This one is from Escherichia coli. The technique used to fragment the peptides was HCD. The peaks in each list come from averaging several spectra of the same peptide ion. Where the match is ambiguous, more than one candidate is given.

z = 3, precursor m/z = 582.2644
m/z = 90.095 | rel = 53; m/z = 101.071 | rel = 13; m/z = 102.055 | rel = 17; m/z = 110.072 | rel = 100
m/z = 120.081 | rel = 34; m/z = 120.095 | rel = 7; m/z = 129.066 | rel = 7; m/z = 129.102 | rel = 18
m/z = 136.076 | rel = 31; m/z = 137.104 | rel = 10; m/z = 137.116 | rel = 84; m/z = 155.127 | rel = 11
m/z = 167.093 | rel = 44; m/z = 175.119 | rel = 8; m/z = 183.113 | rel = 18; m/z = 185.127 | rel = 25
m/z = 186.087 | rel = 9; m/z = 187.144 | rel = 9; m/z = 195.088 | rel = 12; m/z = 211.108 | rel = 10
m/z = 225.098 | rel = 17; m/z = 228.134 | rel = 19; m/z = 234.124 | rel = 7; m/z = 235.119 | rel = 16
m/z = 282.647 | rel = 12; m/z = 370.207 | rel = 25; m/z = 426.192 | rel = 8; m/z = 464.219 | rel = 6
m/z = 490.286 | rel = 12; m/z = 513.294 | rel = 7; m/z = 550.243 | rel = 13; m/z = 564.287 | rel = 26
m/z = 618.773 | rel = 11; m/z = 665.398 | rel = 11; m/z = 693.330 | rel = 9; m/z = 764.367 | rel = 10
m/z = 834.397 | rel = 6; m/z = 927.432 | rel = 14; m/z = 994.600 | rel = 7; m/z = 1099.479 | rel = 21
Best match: LNFSHGDYAEH(cam)GQR(cam)
Conf.: 0.30
Other contenders: LNFSH(cam)GDYAEHGQR(cam) - 0.20; something else - 0.50
The fragments leave the site open.
Assignments under the best match:
228.134 b2 +LN
211.108 b2-NH3
101.071 imm. Q
102.055 imm. E
110.072 imm. H
120.081 imm. F
136.076 imm. Y